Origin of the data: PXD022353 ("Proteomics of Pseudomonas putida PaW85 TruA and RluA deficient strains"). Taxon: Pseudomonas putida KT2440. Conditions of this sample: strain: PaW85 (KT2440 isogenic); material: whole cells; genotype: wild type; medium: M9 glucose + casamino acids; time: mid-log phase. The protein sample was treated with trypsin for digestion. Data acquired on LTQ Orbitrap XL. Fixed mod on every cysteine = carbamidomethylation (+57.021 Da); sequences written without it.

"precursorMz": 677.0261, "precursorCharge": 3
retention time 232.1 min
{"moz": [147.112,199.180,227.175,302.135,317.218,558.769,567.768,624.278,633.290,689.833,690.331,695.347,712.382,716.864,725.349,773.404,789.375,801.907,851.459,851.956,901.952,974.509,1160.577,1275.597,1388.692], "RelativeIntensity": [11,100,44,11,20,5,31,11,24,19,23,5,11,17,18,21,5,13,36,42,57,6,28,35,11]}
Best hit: LLAETLLDGEYVFDRFK 99%
PTMs: none; Calculated monoisotopic mass: 2028.0568 Da; Mass error: -0.2 ppm; Share of listed intensity explained: 55%; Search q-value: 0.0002; Order not shown by the fragments: A3-E4, T5-L6, G9-E10, Y11-V12, F13-F16
Ions assigned: 147.112 -> y_1; 199.180 -> a_2; 227.175 -> b_2; 302.135 -> internal-AET; 695.347 -> y_5-NH3; 712.382 -> y_5; 801.907 -> y_13²⁺; 901.952 -> y_15²⁺; 974.509 -> y_7; 1160.577 -> y_9; 1275.597 -> y_10; 1388.692 -> y_11